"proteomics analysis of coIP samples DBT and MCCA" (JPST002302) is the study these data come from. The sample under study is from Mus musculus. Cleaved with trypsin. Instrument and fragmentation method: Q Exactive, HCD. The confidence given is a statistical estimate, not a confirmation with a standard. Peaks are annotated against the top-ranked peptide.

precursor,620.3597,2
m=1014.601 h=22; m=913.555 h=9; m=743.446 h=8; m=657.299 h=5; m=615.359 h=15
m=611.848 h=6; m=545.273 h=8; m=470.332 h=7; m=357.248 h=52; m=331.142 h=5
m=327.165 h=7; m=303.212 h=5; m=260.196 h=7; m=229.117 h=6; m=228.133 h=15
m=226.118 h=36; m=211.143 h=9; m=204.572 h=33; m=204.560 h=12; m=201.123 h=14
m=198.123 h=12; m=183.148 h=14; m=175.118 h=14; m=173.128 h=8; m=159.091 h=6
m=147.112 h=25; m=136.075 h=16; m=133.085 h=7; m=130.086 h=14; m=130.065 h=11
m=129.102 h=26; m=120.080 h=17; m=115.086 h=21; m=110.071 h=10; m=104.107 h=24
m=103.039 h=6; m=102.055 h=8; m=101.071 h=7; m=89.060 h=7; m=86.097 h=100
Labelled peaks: 147.112 (y1 +K) | 260.196 (y2 +L) | 357.248 (y3 +P) | 470.332 (y4 +L) | 743.446 (y6 +C(cam)L) | 913.555 (y8 +GL) | 1014.601 (y9 +T) | 226.118 (b2 +PQ) | 327.165 (b3 +T) | 657.299 (b6 +GLC(cam)) | 129.102 (y1-H2O) | 130.086 (y1-NH3) | 198.123 (a2) | 611.848 (p-NH3^2) | 183.148 (int(LP-CO)) | 211.143 (int(LP)) | 331.142 (int(GLC(cam))) | 86.097 (immonium L/I) | 101.071 (immonium Q)
Plausible peptides:
1. PQTGLC(cam)LLPLK (0.99)
Intensity explained: 59%; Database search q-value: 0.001; Observed mass: 1238.705 Da; Termini: one end was not made by the enzyme; Order taken from the database: P1-Q2, G4-L5